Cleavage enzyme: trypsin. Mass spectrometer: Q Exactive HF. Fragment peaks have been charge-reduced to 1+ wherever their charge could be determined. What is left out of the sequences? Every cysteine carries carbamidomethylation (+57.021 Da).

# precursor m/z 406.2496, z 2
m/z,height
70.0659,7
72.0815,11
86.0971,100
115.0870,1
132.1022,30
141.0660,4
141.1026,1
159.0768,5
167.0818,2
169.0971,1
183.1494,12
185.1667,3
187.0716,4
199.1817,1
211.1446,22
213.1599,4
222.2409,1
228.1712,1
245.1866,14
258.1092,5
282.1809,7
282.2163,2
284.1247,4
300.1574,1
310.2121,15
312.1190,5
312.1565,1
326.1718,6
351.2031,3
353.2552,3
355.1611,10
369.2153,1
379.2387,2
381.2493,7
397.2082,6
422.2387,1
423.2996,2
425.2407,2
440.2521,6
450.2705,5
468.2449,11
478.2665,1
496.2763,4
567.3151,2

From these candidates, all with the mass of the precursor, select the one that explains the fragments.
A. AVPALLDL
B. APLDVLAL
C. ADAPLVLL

C
Matches among the b and y ions: 1 for A, 5 for B and 7 for C.

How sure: 0.98
Annotation:
| m/z | ion |
|---|---|
| 70.0659 | P immonium |
| 72.0815 | V immonium |
| 86.0971 | L/I immonium |
| 132.1022 | y1+ |
| 141.1026 | int AP-CO |
| 159.0768 | a2+ |
| 169.0971 | int AP |
| 183.1494 | int PL-CO |
| 185.1667 | int LV-CO |
| 187.0716 | b2+ |
| 211.1446 | int PL |
| 213.1599 | int LV |
| 245.1866 | y2+ |
| 258.1092 | b3+ |
| 282.1809 | int APL |
| 284.1247 | int DAP |
| 310.2121 | int PLV |
| 355.1611 | b4+ |
| 381.2493 | int APLV |
| 397.2082 | int DAPL |
| 423.2996 | int PLVL |
| 440.2521 | a5+ |
| 468.2449 | b5+ |
| 567.3151 | b6+ |